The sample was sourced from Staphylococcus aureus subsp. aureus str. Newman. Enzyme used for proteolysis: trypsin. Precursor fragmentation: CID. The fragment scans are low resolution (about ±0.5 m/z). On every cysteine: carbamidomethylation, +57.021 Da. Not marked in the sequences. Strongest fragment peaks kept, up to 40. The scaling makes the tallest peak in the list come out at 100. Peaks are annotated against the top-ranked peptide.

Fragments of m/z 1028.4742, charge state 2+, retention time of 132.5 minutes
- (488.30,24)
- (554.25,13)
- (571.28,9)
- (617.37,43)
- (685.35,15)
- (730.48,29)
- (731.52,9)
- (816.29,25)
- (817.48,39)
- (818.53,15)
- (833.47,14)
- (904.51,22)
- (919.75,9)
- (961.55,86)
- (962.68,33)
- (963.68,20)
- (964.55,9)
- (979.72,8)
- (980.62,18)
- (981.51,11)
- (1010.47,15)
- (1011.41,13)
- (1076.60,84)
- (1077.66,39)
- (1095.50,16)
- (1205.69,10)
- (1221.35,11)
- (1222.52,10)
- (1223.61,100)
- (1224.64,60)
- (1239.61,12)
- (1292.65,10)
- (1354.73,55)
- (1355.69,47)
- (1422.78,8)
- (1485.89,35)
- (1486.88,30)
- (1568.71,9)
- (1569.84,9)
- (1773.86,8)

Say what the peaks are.
| m/z | ion |
|---|---|
| 488.30 | y4 |
| 617.37 | y5 +E |
| 730.48 | y6 +I |
| 817.48 | y7 +S |
| 904.51 | y8 +S |
| 961.55 | y9 +G |
| 1076.60 | y10 +D |
| 1223.61 | y11 +F |
| 1354.73 | y12 +M |
| 1485.89 | y13 +M |
| 571.28 | b5 |
| 833.47 | b7 +MM |
| 980.62 | b8 +F |
| 1095.50 | b9 +D |
| 1239.61 | b11 +GS |
| 1568.71 | b14 +SIE |
| 1205.69 | y11-H2O |
| 554.25 | b5-NH3 |
| 685.35 | b6-NH3 |
| 816.29 | b7-NH3 |
| 1422.78 | b13-NH3 |
| 731.52 | y6 isotope |
| 818.53 | y7 isotope |
| 962.68 | y9 isotope |
| 981.51 | b8 isotope |
| 1077.66 | y10 isotope |
| 1224.64 | y11 isotope |
| 1355.69 | y12 isotope |
| 1486.88 | y13 isotope |
| 1569.84 | b14 isotope |

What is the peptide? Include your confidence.
VLDNEMMFDGSSIEGFVR(+10) (near certain)

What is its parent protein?
Glutamine synthetase (glnA, P0A040), residues 47 to 64; number of other genes with the same peptide: 5.

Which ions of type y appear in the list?
y4, y5, y6, y7, y8, y9, y10, y11, y12 and y13.